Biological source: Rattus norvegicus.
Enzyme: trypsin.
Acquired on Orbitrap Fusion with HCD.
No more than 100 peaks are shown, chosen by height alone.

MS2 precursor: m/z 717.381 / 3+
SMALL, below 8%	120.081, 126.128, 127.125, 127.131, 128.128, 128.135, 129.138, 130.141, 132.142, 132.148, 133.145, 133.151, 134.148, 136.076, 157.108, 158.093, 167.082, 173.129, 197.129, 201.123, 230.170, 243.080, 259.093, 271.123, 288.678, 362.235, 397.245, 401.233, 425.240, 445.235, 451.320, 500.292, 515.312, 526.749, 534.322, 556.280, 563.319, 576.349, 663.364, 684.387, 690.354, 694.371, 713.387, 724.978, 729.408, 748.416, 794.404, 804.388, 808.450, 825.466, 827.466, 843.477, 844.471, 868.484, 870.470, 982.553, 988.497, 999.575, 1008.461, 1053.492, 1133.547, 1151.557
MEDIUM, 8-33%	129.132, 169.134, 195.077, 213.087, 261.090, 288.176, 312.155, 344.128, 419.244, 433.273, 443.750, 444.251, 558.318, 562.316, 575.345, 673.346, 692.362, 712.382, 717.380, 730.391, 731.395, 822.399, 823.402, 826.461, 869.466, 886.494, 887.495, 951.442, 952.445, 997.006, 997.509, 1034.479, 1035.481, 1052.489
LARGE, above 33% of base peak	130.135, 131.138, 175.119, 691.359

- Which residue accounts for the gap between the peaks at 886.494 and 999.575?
  The observed gap, 113.081, agrees with the residue mass of leucine or isoleucine (L/I), 113.084.

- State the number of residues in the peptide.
  16 residues long.

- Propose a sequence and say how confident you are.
  (+304.21)-GAEEMETVIPVDIMRR (0.99)

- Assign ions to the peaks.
  m/z 130.135: reporter
m/z 691.359: b4
m/z 131.138: reporter
m/z 175.119: y1
m/z 822.399: b5
m/z 288.176: y4^2
m/z 443.750: y7^2
m/z 712.382: int PVDIMR
m/z 1034.479: b7-18
m/z 730.391: y12^2
m/z 562.316: b3
m/z 869.466: y7-17
m/z 886.494: y7
m/z 692.362: b4 M+1
m/z 951.442: b6
m/z 575.345: y4
m/z 1052.489: b7
m/z 312.155: int PVD
m/z 433.273: b2
m/z 717.380: precursor^3
m/z 558.318: y4-17
m/z 1035.481: b7-18 M+1
m/z 169.134: int PV-28
m/z 444.251: y3-18
m/z 129.132: reporter
m/z 887.495: y7 M+1
m/z 261.090: int EM
m/z 673.346: b4-18
m/z 952.445: b6 M+1
m/z 823.402: b5 M+1
m/z 133.145: reporter
m/z 425.240: int IPVD
m/z 129.138: reporter
m/z 868.484: y7-18
m/z 128.128: reporter
m/z 132.142: reporter
m/z 130.141: reporter
m/z 713.387: int PVDIMR M+1
m/z 1053.492: b7 M+1
m/z 133.151: reporter
m/z 127.131: reporter
m/z 132.148: reporter
m/z 288.678: y4^2 M+1
m/z 870.470: y7-17 M+1
m/z 1133.547: b8-18
m/z 362.235: b1
m/z 663.364: a4
m/z 134.148: reporter
m/z 127.125: reporter
m/z 128.135: reporter
m/z 126.128: reporter
m/z 201.123: int TV
m/z 157.108: y1-18
m/z 445.235: y3-17
m/z 500.292: y8^2
m/z 158.093: y1-17
m/z 401.233: int IMR
m/z 563.319: b3 M+1
m/z 576.349: y4 M+1
m/z 556.280: int PVDIM
m/z 534.322: a3
m/z 999.575: y8
m/z 243.080: int EM-18
m/z 794.404: a5
m/z 173.129: int TV-28
m/z 1151.557: b8
m/z 982.553: y8-17
m/z 197.129: int PV
m/z 804.388: b5-18
m/z 259.093: int EE

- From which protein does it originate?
  Parkinson disease protein 7 homolog (Park7, O88767), residues 13 to 28.

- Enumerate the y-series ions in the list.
  y1, y4, y7, y8 and y12.

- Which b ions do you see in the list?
  b1, b2, b3, b4, b5, b6, b7 and b8.